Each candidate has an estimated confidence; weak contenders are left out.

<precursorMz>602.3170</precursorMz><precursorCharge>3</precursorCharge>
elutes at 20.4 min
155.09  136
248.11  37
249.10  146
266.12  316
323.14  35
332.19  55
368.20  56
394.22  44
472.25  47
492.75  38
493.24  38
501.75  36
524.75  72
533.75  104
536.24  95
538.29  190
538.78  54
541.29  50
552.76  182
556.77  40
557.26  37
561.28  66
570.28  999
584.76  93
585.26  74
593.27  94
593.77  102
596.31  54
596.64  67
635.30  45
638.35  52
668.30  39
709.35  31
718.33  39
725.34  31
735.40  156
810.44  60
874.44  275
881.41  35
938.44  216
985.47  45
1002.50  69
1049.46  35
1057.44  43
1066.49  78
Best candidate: EADSKPVSQKPPPPAEK [fairly confident]
Bond coverage: 4 of 16
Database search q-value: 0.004
Precursor neutral mass: 1803.929 Da
Residues whose order the peaks leave open: E1-K5, P6-K10, P13-K17
Peak identities: 266.12 b5^2 | 368.20 y7^2 | 541.29 y5 | 596.31 prec-H2O^3 | 596.64 prec-NH3^3 | 638.35 y6 | 709.35 b7-H2O | 735.40 y7

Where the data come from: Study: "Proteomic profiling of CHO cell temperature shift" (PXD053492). The sample is from Cricetulus griseus. Conditions of this sample: strain: CHO-K1 (monoclonal antibody producing); material: cells; medium: SFM-II; treatment: temperature shift to 31 °C. Digestion enzyme: trypsin. How were the spectra acquired? On Orbitrap Eclipse, using HCD.